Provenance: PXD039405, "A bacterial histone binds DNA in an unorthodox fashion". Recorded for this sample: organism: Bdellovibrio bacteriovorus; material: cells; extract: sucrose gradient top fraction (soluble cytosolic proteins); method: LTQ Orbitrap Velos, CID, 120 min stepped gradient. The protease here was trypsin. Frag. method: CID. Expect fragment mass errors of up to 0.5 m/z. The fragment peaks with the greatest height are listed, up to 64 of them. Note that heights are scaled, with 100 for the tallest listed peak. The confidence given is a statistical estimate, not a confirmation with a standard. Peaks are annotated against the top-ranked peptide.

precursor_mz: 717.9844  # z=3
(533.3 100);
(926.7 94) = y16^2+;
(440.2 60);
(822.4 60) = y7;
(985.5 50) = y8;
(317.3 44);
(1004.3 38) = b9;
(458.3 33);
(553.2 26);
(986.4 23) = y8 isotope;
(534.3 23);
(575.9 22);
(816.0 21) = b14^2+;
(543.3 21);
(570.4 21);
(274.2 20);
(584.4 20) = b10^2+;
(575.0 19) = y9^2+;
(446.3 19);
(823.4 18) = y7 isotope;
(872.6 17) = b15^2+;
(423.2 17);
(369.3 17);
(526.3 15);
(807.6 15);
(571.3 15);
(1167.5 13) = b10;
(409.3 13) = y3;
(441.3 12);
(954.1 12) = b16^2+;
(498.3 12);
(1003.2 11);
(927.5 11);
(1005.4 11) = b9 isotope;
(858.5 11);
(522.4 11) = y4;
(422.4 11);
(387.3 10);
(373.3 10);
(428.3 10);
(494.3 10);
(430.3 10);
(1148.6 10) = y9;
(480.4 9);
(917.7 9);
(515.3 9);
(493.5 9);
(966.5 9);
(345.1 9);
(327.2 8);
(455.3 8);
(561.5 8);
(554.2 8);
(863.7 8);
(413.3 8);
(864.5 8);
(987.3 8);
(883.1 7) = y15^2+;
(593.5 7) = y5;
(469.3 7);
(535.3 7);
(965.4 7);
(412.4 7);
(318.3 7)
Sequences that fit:
  NWSDHSGGYYYDNALYVK: 0.99
Elemental formula: C99H130N24O31 | Calculated mass: 2150.9334 Da | Precursor error: -0.9 ppm | Intensity explained: 38% | Cleavages seen: 9 of 17 | Protein match: PLD phosphodiesterase domain-containing protein (B9G79_01555, A0A1Z3N4E1) | Residues: 387-404